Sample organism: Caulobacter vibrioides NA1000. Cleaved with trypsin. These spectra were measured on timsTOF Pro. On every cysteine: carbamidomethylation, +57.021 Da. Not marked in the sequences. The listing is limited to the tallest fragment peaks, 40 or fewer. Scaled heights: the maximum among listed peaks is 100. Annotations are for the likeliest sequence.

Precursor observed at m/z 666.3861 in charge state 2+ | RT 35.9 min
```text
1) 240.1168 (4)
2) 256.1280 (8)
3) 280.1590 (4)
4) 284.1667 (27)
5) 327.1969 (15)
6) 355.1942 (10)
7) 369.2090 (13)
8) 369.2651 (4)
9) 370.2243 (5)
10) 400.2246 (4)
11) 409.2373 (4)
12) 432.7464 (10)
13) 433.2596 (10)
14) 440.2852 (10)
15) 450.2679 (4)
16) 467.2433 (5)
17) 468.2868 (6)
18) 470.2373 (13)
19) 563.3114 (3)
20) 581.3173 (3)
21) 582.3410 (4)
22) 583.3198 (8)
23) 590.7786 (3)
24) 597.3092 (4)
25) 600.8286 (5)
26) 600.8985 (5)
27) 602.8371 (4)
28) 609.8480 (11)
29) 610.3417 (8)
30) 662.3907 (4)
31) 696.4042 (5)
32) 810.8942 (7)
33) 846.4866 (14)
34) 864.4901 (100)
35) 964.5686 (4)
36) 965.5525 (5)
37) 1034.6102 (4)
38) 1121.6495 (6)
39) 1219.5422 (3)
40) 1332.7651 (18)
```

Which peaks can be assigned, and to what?
284.1667 is y2 +HK, 470.2373 is y4 +EG, 583.3198 is y5 +L, 696.4042 is y6 +L, 864.4901 is y8 +PA, 432.7464 is y8 2+, 1034.6102 is y10 +AV, 1121.6495 is y11 +S, 609.8480 is y12 2+ +P, 369.2090 is b4, 468.2868 is b5 +V, 846.4866 is y8-H2O, 600.8286 is y12-H2O 2+, 450.2679 is b5-H2O, 440.2852 is a5, 256.1280 is int(PSA)

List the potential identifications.
LPSAVPALLEGHK, 0.99